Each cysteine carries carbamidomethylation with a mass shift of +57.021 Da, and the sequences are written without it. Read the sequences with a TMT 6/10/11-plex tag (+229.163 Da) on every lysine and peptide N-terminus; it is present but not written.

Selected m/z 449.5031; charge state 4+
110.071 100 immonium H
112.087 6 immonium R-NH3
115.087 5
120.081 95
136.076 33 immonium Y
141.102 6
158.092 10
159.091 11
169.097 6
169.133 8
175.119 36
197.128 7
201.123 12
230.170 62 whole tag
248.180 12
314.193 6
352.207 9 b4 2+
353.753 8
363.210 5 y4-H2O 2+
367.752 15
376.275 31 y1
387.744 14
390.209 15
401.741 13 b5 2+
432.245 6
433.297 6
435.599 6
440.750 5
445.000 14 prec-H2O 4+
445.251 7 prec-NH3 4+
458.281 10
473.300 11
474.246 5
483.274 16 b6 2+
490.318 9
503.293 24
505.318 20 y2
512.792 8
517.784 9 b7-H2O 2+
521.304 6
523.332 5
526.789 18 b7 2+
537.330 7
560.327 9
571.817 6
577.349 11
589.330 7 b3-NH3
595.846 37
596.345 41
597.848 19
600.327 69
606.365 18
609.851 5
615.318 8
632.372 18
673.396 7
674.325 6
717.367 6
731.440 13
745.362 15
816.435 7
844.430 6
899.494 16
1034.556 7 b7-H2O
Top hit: RGYPVYSHTEK
Conf.: confident
Mods: only the fixed ones
Chemical formula: C76[13C]8H129N19[15N]2O22
Monoisotopic mass: 1793.9830 Da
Precursor error: +0.2 ppm
Matched intensity: 34%
Bond coverage: 6 of 10
Measured neutral mass: 1793.983 Da
Order not fixed by the main ion series: R1-P4, H8-T9

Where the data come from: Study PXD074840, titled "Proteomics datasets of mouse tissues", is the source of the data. This sample is of Mus musculus origin. The sample: strain: C57BL/6N; sex: male and female mixed in TMT set. The peptides result from digestion with trypsin. The instrument was Orbitrap Exploris 240, and the fragmentation method was HCD.